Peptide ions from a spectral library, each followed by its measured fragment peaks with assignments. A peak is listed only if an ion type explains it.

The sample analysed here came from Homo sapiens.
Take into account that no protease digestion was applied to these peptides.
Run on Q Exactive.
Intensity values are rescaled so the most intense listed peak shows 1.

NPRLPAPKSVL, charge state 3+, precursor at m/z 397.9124
(481.287,1.00) b4
(543.350,0.89) y5
(464.261,0.39) b4-NH3
(649.377,0.36) b6
(132.102,0.31) y1
(226.155,0.30) int PK
(368.204,0.21) b3
(1077.678,0.18) y10
(412.255,0.18) int PKSV
(535.334,0.17) int PRLPA
(561.312,0.13) b5-NH3
(578.341,0.12) b5
(632.351,0.11) b6-NH3
(943.544,0.11) b9-H2O
(313.187,0.09) int PKS
(453.293,0.09) a4
(614.387,0.08) y6
(621.382,0.08) a6
(394.248,0.08) int PAPK
How sure: secure

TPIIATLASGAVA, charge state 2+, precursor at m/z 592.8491
(907.526,1.00) b10-H2O
(850.501,0.61) b9-H2O
(781.481,0.51) b8
(692.435,0.35) b7-H2O
(710.446,0.31) b7
(189.123,0.26) y2
(925.536,0.21) b10
(996.573,0.21) b11
(978.565,0.16) b11-H2O
(763.470,0.16) b8-H2O
(597.359,0.15) b6
(579.350,0.12) b6-H2O
(496.312,0.11) b5
(425.276,0.06) b4
(478.302,0.06) b5-H2O
(395.265,0.06) int PIIA
(216.098,0.05) int ASG
(682.448,0.04) a7
(312.192,0.04) b3
(324.229,0.04) int PII
(868.515,0.04) b9
(609.397,0.03) int PIIATL
(198.087,0.03) int ASG-H2O
(171.112,0.03) a2
How sure: secure